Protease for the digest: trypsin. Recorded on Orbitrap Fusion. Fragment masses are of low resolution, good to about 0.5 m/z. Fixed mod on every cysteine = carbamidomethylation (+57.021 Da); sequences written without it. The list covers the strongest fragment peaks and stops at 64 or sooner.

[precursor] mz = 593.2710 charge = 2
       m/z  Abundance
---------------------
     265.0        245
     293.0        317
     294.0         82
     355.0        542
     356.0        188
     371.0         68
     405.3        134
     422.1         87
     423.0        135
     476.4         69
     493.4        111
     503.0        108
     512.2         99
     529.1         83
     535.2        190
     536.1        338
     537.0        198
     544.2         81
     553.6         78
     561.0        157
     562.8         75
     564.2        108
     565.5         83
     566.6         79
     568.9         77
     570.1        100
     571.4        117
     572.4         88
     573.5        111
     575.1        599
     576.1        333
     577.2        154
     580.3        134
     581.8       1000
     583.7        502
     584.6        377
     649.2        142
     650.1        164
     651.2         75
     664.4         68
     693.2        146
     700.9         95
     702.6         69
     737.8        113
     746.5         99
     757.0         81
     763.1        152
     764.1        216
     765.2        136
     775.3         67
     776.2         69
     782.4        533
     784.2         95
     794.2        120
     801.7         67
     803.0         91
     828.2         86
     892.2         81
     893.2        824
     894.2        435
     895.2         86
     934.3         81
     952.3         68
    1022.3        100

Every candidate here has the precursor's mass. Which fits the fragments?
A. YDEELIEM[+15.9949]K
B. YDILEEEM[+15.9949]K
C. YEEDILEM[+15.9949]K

C, namely YEEDILEM[+15.9949]K. In terms of matched b and y ions, the counts are 10 for A, 7 for B and 14 for C.

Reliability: 0.99
Peak labels: y_2 (294.0); y_3 (423.0); y_4 (536.1); y_5 (649.2); y_6 (764.1); y_7 (893.2); y_8 (1022.3); b_2 (293.0); b_3 (422.1); b_5 (650.1); b_6 (763.1); b_7 (892.2); a_2 (265.0); b_5 M+1 (651.2); y_6 M+1 (765.2); y_7 M+1 (894.2)